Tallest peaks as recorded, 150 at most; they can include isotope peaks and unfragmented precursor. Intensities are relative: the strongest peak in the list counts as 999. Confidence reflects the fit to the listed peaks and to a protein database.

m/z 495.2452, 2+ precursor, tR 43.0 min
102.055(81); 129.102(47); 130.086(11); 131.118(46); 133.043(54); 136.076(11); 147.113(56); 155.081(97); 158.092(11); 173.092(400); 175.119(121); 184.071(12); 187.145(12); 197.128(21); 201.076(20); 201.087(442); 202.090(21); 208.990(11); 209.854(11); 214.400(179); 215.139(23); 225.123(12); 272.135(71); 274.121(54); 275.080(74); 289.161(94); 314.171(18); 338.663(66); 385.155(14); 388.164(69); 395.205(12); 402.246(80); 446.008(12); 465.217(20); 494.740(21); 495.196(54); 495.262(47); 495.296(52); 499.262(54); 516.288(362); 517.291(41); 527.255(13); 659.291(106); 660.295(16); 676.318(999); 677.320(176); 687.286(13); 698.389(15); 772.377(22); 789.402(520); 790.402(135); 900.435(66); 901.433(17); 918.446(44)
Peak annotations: 676.318 (y5), 789.402 (y6), 201.087 (b2), 173.092 (a2), 516.288 (y4), 677.320 (y5 isotope), 790.402 (y6 isotope), 175.119 (y1), 659.291 (y5-17), 289.161 (y2), 102.055 (immonium E), 402.246 (y3), 275.080 (internal-C(+57.02)N), 272.135 (y2-17), 388.164 (internal-IC(+57.02)N), 900.435 (y7-18), 338.663 (y5^2), 133.043 (immonium C(cam)), 274.121 (internal-IC(+57.02)), 499.262 (y4-17), 918.446 (y7), 517.291 (y4 isotope), 772.377 (y6-17), 202.090 (b2 isotope), 314.171 (b3), 901.433 (y7-18 isotope), 660.295 (y5-17 isotope), 395.205 (y6^2), 158.092 (y1-17)
Candidate peptides:
#1 AEIC(+57.02)NLNR	0.99
Precursor error: -0.2 ppm | Intensity explained: 84% | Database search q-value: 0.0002 | Protein: glutamate synthase (NADPH) (NAMH_1569, B9L6G9) | Location: 1224-1231 | Measured neutral mass: 988.476 Da | Order taken from the database: none

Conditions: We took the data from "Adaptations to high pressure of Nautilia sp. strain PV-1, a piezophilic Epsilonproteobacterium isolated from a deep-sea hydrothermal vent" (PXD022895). In terms of species, the sample is from Nautilia sp. PV-1. Cells lysed in Laemmli buffer with sonication and urea, SDS-PAGE gel bands trypsin-digested, peptides desalted on a precolumn and separated on a 75 µm nano column; label-free spectral counting on Q Exactive HF with nanoelectrospray. Sample details: strain: PV-1; material: cells; genome: NZ_CP026530. Proteins were cut into peptides with trypsin. The measurements were made on Q Exactive HF.